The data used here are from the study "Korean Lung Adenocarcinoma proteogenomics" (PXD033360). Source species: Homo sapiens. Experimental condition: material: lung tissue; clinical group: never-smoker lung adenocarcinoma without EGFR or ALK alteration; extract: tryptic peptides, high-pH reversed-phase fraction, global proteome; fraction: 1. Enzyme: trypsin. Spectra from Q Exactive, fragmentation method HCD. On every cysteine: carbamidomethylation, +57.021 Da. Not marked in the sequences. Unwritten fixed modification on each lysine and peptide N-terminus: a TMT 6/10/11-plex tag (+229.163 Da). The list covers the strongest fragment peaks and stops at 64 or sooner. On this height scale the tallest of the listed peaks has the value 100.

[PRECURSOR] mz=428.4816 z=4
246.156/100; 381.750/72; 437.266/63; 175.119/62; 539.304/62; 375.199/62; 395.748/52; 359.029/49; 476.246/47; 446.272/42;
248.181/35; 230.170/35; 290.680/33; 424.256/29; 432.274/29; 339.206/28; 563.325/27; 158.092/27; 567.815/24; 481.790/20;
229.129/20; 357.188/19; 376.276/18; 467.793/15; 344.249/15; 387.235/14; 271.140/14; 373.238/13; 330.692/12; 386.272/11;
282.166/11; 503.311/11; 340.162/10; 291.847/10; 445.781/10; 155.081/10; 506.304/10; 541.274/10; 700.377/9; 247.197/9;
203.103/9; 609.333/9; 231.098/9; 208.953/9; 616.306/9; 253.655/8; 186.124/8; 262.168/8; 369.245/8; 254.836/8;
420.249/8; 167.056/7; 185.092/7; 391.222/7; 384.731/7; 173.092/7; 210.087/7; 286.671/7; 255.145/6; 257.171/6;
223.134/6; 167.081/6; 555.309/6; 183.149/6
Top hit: RHGPLTADGTTEAR
Assignment confidence: 99%
PTMs: only the fixed ones | Formula: C68[13C]4H120N23[15N]O24 | Precursor error: -2.3 ppm | Bond coverage: 13 of 13 | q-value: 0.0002 | Observed mass: 1709.897 Da
Matched peaks:
- 175.119: y1
- 246.156: y2
- 375.199: y3
- 476.246: y4
- 386.272: b1
- 262.168: b2(2+)
- 290.680: b3(2+)
- 339.206: b4(2+)
- 395.748: b5(2+)
- 446.272: b6(2+)
- 481.790: b7(2+)
- 539.304: b8(2+)
- 567.815: b9(2+)
- 158.092: y1-NH3
- 229.129: y2-NH3
- 357.188: y3-H2O
- 616.306: y6-H2O
- 506.304: b2-NH3
- 253.655: b2-NH3(2+)
- 563.325: b3-NH3
- 282.166: b3-NH3(2+)
- 330.692: b4-NH3(2+)
- 387.235: b5-NH3(2+)
- 437.266: b6-H2O(2+)
- 609.333: b10-H2O(2+)
- 155.081: internal GP
- 173.092: internal TA
- 185.092: internal TT-H2O
- 203.103: internal TT
- 231.098: internal TE
- 230.170: whole tag